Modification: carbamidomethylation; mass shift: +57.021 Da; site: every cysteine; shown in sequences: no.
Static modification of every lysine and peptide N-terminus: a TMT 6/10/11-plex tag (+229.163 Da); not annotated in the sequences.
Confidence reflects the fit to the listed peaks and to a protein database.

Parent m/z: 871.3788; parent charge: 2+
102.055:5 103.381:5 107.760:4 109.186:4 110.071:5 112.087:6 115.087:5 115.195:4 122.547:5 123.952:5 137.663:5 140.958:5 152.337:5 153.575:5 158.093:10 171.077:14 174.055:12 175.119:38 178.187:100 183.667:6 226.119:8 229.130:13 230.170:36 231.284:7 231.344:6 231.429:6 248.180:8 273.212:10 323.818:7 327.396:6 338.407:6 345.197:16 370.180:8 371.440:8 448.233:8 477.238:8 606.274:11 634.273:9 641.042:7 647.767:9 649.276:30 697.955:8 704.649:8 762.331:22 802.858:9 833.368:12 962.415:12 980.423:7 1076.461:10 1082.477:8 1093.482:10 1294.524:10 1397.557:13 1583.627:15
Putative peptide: DCEQAENW[Dioxidation]MAAR [90%]
Mods: dioxidation on W8
Molecular formula: C67[13C]4H109N20[15N]O26S2
Theoretical neutral mass: 1740.7399 Da
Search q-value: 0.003
Annotation: 175.119 [y1]; 230.170 [cleaved tag]; 649.276 [y5-NH3]; 762.331 [b4]; 345.197 [b1]; 229.130 [y2-NH3]; 1397.557 [y11]; 962.415 [b6]; 833.368 [b5]; 606.274 [a3]; 1076.461 [b7]; 158.093 [y1-NH3]; 1294.524 [b8]; 634.273 [b3]; 477.238 [a2]; 448.233 [y4]; 980.423 [y8]; 112.087 [imm(R-NH3)]; 102.055 [imm(E)]

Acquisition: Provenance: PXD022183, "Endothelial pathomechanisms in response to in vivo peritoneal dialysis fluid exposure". Origin (species): Homo sapiens. Digestion of the proteins employed trypsin. Instrument: Q Exactive, HCD.